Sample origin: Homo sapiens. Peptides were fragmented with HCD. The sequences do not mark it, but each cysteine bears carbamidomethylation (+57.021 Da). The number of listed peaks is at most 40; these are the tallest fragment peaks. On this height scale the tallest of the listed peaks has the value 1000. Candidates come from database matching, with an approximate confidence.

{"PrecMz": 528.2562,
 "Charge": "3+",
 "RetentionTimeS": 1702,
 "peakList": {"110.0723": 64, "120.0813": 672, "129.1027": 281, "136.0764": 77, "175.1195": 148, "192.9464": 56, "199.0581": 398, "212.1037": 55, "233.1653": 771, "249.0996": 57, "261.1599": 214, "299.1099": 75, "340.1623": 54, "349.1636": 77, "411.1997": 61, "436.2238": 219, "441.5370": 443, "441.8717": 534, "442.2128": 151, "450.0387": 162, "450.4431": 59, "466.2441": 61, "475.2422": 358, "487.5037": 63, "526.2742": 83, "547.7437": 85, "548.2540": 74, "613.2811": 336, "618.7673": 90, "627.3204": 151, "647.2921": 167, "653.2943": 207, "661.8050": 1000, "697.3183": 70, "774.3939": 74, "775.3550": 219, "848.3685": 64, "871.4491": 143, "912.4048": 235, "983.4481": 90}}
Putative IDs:
- FLPNQAHQGDHYR - almost certain
Mass error: +2.0 ppm
Share of listed intensity explained: 71%
Organism: Homo sapiens
Order not shown by the fragments: F1-L2, N4-Q5, G9-D10, H11-Y12
Explained peaks:
175.1195	y1
475.2422	y3
647.2921	y5
775.3550	y6
912.4048	y7
983.4481	y8
613.2811	y10²⁺
661.8050	y11²⁺
441.5370	y11³⁺
261.1599	b2
547.7437	y9-NH3²⁺
653.2943	y11-NH3²⁺
233.1653	a2
212.1037	int PN
340.1623	int PNQ
411.1997	int PNQA
110.0723	imm(H)
120.0813	imm(F)
136.0764	imm(Y)
441.8717	y11³⁺ M+1